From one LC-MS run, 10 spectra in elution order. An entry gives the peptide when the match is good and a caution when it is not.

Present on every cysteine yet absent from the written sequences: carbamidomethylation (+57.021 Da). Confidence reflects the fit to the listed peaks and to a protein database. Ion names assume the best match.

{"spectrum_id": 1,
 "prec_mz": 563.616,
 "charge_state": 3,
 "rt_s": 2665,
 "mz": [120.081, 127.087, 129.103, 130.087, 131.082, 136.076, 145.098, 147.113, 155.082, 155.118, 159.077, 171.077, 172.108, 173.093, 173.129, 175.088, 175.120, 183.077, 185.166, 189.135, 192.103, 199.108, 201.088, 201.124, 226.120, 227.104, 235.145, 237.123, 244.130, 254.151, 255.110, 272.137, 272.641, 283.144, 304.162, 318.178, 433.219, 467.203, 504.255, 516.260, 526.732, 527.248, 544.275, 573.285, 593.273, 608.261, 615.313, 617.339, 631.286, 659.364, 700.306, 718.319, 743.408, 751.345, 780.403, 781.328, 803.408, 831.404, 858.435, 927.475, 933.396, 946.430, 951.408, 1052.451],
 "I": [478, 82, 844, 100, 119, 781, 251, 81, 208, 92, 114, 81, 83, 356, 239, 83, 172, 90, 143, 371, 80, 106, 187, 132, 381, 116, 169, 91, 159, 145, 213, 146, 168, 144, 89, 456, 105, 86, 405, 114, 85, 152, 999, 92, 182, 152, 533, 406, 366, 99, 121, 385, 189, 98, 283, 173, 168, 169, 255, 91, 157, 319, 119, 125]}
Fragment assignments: 120.08 imm. F; 172.11 y1-NH3; 173.13 internal-SI-CO; 189.14 y1; 199.11 internal-PE-CO; 201.12 internal-SI; 227.10 internal-PE; 244.13 internal-DK; 255.11 b2-NH3; 272.14 b2; 272.64 y4++; 318.18 y2; 516.26 b4; 527.25 y4-NH3; 544.28 y4; 573.29 b10++; 615.31 y5; 631.29 b5; 700.31 b6-H2O; 718.32 b6; 743.41 y6; 803.41 a7; 831.40 b7; 858.44 y7; 946.43 b8
Call: DRPFDSIDKAPEER(me) 50%; else DRPFDSIDKAPE(me)ER 20%; else DRPFDSIDKAPEE(me)R 15%
Precursor neutral mass: 1687.826 Da

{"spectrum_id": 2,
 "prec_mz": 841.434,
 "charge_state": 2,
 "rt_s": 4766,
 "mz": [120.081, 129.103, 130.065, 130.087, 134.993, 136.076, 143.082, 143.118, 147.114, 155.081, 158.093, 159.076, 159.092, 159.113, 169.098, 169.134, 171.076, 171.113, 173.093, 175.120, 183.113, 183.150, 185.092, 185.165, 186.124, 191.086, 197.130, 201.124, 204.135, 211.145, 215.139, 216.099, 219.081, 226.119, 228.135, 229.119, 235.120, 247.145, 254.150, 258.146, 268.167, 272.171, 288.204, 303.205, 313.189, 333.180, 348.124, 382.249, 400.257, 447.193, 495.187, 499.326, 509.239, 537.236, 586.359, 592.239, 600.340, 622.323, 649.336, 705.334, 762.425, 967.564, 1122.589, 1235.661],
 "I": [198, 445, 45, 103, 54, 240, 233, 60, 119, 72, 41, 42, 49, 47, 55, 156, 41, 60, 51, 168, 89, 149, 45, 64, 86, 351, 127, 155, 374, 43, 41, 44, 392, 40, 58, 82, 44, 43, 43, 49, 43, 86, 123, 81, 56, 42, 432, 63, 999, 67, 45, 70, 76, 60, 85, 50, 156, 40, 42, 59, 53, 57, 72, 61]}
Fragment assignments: 129.10 y1-H2O; 130.09 y1-NH3; 147.11 y1; 155.08 internal-GP; 169.13 internal-VP-CO; 183.11 internal-IS-H2O; 183.15 internal-PI-CO; 186.12 y2-H2O; 191.09 a2; 197.13 internal-VP; 201.12 internal-IS; 204.14 y2; 211.15 internal-PI; 219.08 b2; 229.12 internal-EV; 254.15 internal-PVG; 268.17 internal-GPI; 303.21 y3; 348.12 b3; 382.25 y4-H2O; 400.26 y4; 447.19 b4; 499.33 y5; 586.36 y6; 1122.59 y12; 1235.66 y13
Call: SMEVLD(-h2o)DGGPISVPVGK 40%; else SMEVLDD(-h2o)GGPISVPVGK 40%; else something else 20%
Protein match: ATP synthase subunit beta (atpD, Q1Q3H0)
Precursor neutral mass: 1680.853 Da

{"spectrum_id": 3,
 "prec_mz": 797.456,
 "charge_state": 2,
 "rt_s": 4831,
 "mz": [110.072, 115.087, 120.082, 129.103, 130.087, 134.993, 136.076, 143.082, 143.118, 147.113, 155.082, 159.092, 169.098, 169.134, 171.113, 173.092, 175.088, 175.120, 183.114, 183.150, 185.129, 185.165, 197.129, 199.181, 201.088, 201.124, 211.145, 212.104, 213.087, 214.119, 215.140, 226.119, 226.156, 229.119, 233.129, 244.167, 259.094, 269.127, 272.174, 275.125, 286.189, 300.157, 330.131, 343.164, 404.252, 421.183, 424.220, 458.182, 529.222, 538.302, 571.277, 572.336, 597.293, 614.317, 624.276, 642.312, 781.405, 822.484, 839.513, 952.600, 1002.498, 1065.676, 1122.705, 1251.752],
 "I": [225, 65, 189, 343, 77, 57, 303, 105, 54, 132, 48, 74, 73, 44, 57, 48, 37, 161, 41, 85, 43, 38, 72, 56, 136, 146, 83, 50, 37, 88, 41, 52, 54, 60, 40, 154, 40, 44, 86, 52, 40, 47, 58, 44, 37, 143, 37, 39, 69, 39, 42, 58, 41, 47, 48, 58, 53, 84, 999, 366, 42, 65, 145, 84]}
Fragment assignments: -
Call: unidentified
Precursor neutral mass: 1592.897 Da

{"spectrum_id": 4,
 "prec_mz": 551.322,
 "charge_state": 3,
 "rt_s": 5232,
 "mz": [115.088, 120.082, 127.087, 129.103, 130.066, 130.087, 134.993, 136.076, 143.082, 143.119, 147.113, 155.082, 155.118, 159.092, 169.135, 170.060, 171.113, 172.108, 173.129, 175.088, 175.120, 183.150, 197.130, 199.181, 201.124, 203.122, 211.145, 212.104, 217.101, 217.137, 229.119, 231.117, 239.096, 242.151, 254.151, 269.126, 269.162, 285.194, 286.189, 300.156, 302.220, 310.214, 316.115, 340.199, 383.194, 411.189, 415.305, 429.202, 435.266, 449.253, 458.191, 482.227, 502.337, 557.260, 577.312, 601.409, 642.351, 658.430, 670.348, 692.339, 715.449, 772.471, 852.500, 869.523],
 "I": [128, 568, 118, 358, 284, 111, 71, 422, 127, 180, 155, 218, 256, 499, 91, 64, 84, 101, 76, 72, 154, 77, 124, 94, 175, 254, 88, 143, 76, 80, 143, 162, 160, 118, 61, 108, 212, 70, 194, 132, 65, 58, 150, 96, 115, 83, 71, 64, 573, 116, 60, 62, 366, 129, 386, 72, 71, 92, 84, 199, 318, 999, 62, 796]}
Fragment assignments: 115.09 a2; 143.08 b2; 172.11 y1-NH3; 212.10 internal-PGG; 242.15 b3; 269.13 internal-PGGG; 285.19 y2-NH3; 300.16 internal-AVE; 302.22 y2; 316.12 internal-EEG; 415.31 y3; 429.20 internal-AVEE; 435.27 y9++; 482.23 b5-H2O; 502.34 y4; 557.26 b6; 601.41 y5; 642.35 a7; 658.43 y6; 670.35 b7; 715.45 y7; 772.47 y8; 852.50 y9-NH3; 869.52 y9
Call: AAVEEGILPGGGVSLLR(me) 75%; else something else 25%
Precursor neutral mass: 1650.944 Da

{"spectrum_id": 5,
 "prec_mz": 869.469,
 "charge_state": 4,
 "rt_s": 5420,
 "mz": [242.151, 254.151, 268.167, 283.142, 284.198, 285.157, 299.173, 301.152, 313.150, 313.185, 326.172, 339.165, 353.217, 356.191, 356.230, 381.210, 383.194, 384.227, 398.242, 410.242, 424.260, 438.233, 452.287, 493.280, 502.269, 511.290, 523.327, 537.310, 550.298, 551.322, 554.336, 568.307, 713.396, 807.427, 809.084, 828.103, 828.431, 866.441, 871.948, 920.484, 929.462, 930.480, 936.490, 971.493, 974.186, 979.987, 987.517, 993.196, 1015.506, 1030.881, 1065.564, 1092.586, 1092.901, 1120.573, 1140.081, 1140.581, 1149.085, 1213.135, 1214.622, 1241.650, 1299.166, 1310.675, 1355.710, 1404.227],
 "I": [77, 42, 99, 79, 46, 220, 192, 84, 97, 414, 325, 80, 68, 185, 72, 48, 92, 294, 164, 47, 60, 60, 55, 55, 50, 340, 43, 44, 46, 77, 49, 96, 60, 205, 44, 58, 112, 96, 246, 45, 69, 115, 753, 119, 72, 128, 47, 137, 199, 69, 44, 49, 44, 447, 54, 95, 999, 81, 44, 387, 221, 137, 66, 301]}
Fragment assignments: 242.15 internal-ALG; 268.17 internal-GLP; 284.20 internal-LGL; 285.16 internal-VNA; 299.17 internal-NAL; 301.15 internal-DGK; 313.19 b3; 326.17 internal-PID; 356.23 a4; 383.19 internal-PIDG; 384.23 b4; 398.24 internal-VNAL; 410.24 internal-PNVV; 511.29 internal-PIDGK; 537.31 b6-NH3; 554.34 b6; 713.40 y6; 807.43 y14++; 809.08 y22+++; 828.10 y23+++; 828.43 y23+++ isotope; 866.44 y24+++; 871.95 y15++; 929.46 y16++; 936.49 y26+++; 971.49 y9; 974.19 y27+++; 979.99 y17++; 993.20 y28+++; 1015.51 y18++; 1030.88 y29+++; 1092.59 y31+++; 1120.57 y20++; 1140.08 y21-H2O++; 1140.58 y21-NH3++; 1149.09 y21++; 1213.14 y22++; 1241.65 y23++; 1299.17 y24++; 1310.68 y12; 1355.71 y25++; 1404.23 y26++
Call: VVNALGLPIDGKGPIATDEFRPIEGNSPNVVER as its M+1 isotope 99%
Elemental formula: C153H249N43O49
Calculated monoisotopic mass: 3472.8314 Da
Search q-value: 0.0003
Protein match: ATP synthase subunit alpha (atpA, Q1Q3H2)
Precursor neutral mass: 3473.847 Da (M+1 peak)
Residues the ladder does not order: P14-I15, F20-R21, P22-E24, G25-S27, P28-R33

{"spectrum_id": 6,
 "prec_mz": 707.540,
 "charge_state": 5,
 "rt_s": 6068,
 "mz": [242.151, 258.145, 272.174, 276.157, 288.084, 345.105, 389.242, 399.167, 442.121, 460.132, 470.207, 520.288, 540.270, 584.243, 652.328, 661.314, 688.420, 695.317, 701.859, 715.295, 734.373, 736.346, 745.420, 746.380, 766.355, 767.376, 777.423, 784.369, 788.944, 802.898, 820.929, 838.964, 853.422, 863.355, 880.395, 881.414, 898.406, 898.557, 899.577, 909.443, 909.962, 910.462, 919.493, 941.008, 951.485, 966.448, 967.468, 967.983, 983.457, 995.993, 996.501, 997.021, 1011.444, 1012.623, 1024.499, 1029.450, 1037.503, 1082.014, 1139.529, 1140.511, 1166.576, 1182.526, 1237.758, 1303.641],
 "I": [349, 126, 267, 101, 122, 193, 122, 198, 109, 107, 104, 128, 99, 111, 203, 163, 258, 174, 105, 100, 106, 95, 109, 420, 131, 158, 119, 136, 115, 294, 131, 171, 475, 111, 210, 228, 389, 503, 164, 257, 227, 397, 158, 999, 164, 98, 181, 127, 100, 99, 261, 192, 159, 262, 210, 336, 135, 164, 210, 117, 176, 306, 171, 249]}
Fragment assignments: 258.15 y2-H2O; 276.16 y2; 288.08 internal-DDG; 345.11 internal-DDGG; 389.24 y3; 399.17 internal-PWD; 470.21 internal-PWDA; 520.29 y4; 652.33 y10++; 695.32 b6-H2O; 701.86 y11++; 715.30 internal-PWDANM; 746.38 y6; 766.36 b7-H2O; 767.38 y12++; 784.37 b7; 802.90 y13++; 853.42 y14++; 880.40 b8-H2O; 898.41 b8; 909.44 y7; 909.96 y15++; 910.46 y15++ isotope; 995.99 y17++; 996.50 y17++ isotope; 1011.44 b9-H2O; 1024.50 y18++; 1029.45 b9; 1082.01 y19++; 1139.53 y20++; 1166.58 y9; 1303.64 y10
Call: EGKPWDANMLLDDGGDLTAMVHEKYPEMLEK as its M+1 isotope 99%
Elemental formula: C154H238N38O51S3
Calculated monoisotopic mass: 3531.6360 Da
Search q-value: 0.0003
Protein match: Adenosylhomocysteinase (ahcY, Q1PUP9)
Precursor neutral mass: 3532.664 Da (M+1 peak)
Residues the ladder does not order: E1-A7, G15-D16, E23-K24, P26-E27, E30-K31

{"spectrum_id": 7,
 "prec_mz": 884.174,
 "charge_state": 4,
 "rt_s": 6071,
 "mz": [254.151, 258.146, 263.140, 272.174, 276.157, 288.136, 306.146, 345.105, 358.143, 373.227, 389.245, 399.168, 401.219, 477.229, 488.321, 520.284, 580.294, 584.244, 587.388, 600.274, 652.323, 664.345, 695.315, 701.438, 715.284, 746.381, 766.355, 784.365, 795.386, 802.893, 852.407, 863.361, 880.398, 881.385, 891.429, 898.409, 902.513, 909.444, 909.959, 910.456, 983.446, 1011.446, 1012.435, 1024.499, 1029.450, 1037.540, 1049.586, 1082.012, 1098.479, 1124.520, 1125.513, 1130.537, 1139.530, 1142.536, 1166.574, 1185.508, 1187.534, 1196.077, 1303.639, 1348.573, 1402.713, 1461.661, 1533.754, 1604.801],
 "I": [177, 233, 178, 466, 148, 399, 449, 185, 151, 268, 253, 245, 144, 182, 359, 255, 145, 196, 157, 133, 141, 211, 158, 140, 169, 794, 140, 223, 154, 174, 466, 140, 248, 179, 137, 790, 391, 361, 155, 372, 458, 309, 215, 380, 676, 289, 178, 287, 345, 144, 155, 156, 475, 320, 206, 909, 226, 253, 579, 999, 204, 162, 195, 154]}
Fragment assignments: 258.15 y2-H2O; 276.16 y2; 345.11 internal-DDGG; 358.14 internal-PEM; 389.25 y3; 399.17 internal-PWD; 520.28 y4; 580.29 b5-H2O; 600.27 internal-PEMLE; 652.32 y10++; 695.32 b6-H2O; 746.38 y6; 766.36 b7-H2O; 784.37 b7; 802.89 y13++; 880.40 b8-H2O; 881.39 b8-NH3; 891.43 y7-H2O; 898.41 b8; 909.44 y7; 909.96 y15++; 910.46 y15++ isotope; 1011.45 b9-H2O; 1012.44 b9-NH3; 1024.50 y18++; 1029.45 b9; 1037.54 y8; 1082.01 y19++; 1124.52 b10-H2O; 1125.51 b10-NH3; 1130.54 y20-H2O++; 1139.53 y20++; 1142.54 b10; 1166.57 y9; 1196.08 y21++; 1303.64 y10; 1402.71 y11; 1533.75 y12; 1604.80 y13
Call: EGKPWDANMLLDDGGDLTAMVHEKYPEMLEK as its M+1 isotope 99%
Elemental formula: C154H238N38O51S3
Calculated monoisotopic mass: 3531.6360 Da
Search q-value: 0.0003
Protein match: Adenosylhomocysteinase (ahcY, Q1PUP9)
Precursor neutral mass: 3532.667 Da (M+1 peak)
Residues the ladder does not order: E1-A7, G14-D16, L17-T18, P26-E27, E30-K31

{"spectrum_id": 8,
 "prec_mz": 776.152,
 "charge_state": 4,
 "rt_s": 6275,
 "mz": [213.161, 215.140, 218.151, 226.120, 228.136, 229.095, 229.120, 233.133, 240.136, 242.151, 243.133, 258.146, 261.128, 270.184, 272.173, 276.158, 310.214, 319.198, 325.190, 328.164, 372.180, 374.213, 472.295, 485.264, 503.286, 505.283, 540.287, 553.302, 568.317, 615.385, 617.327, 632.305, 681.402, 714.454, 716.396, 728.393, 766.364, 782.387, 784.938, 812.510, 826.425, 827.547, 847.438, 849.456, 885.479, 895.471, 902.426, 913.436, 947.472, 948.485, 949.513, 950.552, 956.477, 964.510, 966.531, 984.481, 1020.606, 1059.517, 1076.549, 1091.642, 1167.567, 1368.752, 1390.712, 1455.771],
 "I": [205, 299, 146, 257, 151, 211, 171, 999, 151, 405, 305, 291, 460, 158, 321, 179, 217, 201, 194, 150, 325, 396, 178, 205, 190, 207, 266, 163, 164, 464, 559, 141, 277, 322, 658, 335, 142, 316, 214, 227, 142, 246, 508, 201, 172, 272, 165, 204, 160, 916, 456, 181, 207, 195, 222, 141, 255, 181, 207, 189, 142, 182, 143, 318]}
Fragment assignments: 233.13 a2; 258.15 y2-H2O; 261.13 b2; 276.16 y2; 310.21 b3-CH4SO; 328.16 internal-VNN; 372.18 internal-LEE; 374.21 b3; 485.26 internal-LLEE; 503.29 y4; 617.33 y5; 632.31 b5; 716.40 y6; 847.44 y7; 948.49 y8; 956.48 b16++; 1059.52 y9-NH3; 1076.55 y9; 1390.71 y12
Call: M(ox)LLEEILKSEEEHLSNLQTMVNNIEK as its M+1 isotope 90%
Elemental formula: C132H222N34O47S2
Calculated monoisotopic mass: 3099.5468 Da
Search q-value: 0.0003
Protein match: Bacterioferritin (bfr, Q1Q315)
Precursor neutral mass: 3100.579 Da (M+1 peak)
Residues the ladder does not order: M1-L2, I6-L14, S15-N16, N23-I24, E25-K26

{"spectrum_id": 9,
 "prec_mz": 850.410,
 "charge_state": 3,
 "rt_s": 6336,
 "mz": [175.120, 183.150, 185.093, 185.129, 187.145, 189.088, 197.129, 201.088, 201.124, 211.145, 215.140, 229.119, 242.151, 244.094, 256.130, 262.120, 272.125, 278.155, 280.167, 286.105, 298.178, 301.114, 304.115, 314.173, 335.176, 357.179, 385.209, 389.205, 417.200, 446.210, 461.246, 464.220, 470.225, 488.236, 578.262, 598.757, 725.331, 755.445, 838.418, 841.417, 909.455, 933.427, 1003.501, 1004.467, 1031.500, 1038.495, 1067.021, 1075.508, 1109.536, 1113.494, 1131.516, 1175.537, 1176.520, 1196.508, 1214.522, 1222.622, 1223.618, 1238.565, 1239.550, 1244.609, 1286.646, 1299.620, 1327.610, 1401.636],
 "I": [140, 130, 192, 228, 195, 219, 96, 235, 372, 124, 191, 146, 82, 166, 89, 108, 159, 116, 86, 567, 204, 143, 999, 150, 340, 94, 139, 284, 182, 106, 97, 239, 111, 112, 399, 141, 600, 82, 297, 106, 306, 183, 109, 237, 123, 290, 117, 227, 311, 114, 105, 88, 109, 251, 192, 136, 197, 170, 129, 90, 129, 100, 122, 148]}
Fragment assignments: -
Call: no peptide assigned
Precursor neutral mass: 2548.208 Da

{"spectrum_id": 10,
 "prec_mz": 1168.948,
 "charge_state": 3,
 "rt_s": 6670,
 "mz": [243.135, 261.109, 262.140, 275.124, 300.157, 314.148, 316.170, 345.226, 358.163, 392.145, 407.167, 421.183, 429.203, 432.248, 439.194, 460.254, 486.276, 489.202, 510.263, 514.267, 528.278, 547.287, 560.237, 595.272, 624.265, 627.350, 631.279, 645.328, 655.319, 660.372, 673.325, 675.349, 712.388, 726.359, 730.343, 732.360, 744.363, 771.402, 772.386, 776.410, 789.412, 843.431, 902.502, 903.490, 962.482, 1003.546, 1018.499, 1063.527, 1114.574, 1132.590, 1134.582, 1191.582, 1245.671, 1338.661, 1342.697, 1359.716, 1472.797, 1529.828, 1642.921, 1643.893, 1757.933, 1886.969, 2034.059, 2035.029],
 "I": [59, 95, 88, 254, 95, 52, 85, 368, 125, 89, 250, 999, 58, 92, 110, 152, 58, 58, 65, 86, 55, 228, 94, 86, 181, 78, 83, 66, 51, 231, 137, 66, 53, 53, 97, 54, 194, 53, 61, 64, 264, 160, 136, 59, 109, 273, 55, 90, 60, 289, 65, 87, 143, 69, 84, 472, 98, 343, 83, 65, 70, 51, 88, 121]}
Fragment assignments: 243.14 internal-LE; 300.16 internal-DIA; 314.15 internal-GGQA; 316.17 b3; 345.23 y3; 358.16 internal-LED; 392.15 internal-FED; 429.20 internal-EDIA; 460.25 y4; 489.20 internal-MLED; 547.29 y5; 560.24 b5; 645.33 a6; 655.32 b6-H2O; 660.37 y6; 673.33 b6; 726.36 b7-H2O; 744.36 b7; 771.40 y7-H2O; 772.39 y7-NH3; 789.41 y7; 843.43 b8; 902.50 y8; 1003.55 y9; 1114.57 b11; 1132.59 y10; 1245.67 y11; 1342.70 y12-NH3; 1359.72 y12; 1472.80 y13; 1529.83 y14; 1642.92 y15; 1757.93 y16; 1886.97 y17; 2034.06 y18
Call: AMLEDIAVLTGGQAVFEDLGINLETLELSDLGR as its M+2 isotope 98%
Elemental formula: C153H252N38O53S
Calculated monoisotopic mass: 3501.7913 Da
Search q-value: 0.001
Precursor neutral mass: 3503.822 Da (M+2 peak)
Residues the ladder does not order: A1-L3, E4-D5, L9-G11, G12-V15, L31-R33

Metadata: The study covers Candidatus Kuenenia stuttgartensis and Candidatus Brocadia sapporoensis. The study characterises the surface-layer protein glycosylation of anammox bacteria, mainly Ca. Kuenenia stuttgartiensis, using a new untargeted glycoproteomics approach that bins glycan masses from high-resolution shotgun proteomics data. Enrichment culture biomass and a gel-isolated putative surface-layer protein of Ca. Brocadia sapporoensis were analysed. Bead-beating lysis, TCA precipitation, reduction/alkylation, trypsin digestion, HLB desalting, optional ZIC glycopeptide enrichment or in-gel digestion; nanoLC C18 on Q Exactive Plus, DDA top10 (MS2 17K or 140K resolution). Experimental condition: material: enrichment culture biomass. For digestion, trypsin was used. Fragmentation mode: HCD.